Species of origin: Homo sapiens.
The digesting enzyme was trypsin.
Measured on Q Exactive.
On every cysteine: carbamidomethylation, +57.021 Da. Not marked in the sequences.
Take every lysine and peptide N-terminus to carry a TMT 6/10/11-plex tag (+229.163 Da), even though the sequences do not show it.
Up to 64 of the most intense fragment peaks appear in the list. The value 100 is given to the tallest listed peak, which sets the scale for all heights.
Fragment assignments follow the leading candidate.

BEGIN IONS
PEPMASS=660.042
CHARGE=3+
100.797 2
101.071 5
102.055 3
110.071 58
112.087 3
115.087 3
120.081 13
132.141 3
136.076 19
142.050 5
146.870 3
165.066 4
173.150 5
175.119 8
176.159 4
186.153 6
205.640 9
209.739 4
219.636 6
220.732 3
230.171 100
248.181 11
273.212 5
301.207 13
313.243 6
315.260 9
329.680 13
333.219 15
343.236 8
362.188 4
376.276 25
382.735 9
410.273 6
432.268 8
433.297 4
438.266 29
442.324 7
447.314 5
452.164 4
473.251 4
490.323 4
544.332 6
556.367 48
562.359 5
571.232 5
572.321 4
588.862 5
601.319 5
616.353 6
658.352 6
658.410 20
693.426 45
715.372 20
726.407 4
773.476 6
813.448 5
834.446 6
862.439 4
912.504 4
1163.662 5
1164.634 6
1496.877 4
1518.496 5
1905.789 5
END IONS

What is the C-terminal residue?
Lysine, symbol K.

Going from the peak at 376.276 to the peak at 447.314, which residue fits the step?
The peaks are 71.038 apart, matching alanine (A) with residue mass 71.037.

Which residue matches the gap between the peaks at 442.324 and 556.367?
The distance between the peaks is 114.043, which fits the residue mass of asparagine (N), 114.043.

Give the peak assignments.
cleaved tag 230.17; immonium H 110.07; b3 556.37; b4 693.43; y1 376.28; y4 658.41; a1 315.26; b5++ 382.74; b6++ 432.27; b2 442.32; y3-NH3 544.33; y2 447.31; immonium E 102.06

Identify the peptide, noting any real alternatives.
IVNHAVVNEDPNAK
Confidence in the match: 99%

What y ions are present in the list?
y1, y2 and y4.

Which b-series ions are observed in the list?
b2, b3, b4, b5 and b6.

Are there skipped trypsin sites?
Count: 0.